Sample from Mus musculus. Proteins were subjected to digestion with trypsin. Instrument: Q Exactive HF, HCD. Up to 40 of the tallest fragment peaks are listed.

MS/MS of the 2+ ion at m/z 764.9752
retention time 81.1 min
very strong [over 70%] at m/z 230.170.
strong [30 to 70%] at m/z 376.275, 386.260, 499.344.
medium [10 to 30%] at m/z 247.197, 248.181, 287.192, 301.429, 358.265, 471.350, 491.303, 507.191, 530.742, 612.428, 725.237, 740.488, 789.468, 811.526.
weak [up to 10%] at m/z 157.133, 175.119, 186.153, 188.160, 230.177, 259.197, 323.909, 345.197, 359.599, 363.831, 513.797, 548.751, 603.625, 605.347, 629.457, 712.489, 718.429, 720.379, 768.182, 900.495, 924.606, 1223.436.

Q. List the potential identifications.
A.
1. [TMT6plex]-GVLLQALNDK[TMT6plex] (99%)

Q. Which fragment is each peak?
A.
ion	m/z
y1	376.275
y2	491.303
y3	605.347
y4	718.429
y5	789.468
b1	287.192
b2	386.260
b3	499.344
b4	612.428
b5	740.488
b6	811.526
b7	924.606
y6-NH3	900.495
a1	259.197
a2	358.265
a3	471.350
a5	712.489
tag ion	230.170

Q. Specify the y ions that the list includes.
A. y1, y2, y3, y4 and y5.